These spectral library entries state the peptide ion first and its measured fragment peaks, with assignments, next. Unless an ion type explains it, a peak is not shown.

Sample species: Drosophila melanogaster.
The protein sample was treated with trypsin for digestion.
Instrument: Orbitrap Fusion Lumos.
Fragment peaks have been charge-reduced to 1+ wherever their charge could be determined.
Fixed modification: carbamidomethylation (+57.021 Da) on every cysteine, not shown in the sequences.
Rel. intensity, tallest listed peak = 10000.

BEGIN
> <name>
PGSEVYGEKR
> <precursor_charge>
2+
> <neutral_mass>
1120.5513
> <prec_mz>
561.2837
MZ	relative abundance	label
127.086	311	a2
136.075	159	imm Y
155.081	1185	b2
175.119	995	y1
217.081	285	internal-SE
224.102	197	b3-H2O
242.113	929	b3
274.103	190	internal-GSE
303.214	1683	y2
316.150	141	internal-SEV
343.160	316	a4
353.146	625	b4-H2O
371.157	1503	b4
373.173	145	internal-GSEV
376.209	252	y6^2+
442.231	579	a5
452.214	309	b5-H2O
470.225	640	b5
475.242	273	y8-H2O^2+
489.279	1558	y4
605.291	185	a6
633.287	185	b6
635.320	240	y5-NH3
652.342	4536	y5
751.410	2708	y6
819.352	270	b8
862.444	159	y7-H2O
880.451	1232	y7
947.448	199	b9
967.484	2974	y8
1006.492	542	y9-H2O
1024.506	6167	y9
1121.561	10000	precursor
END
Posterior probability: 99%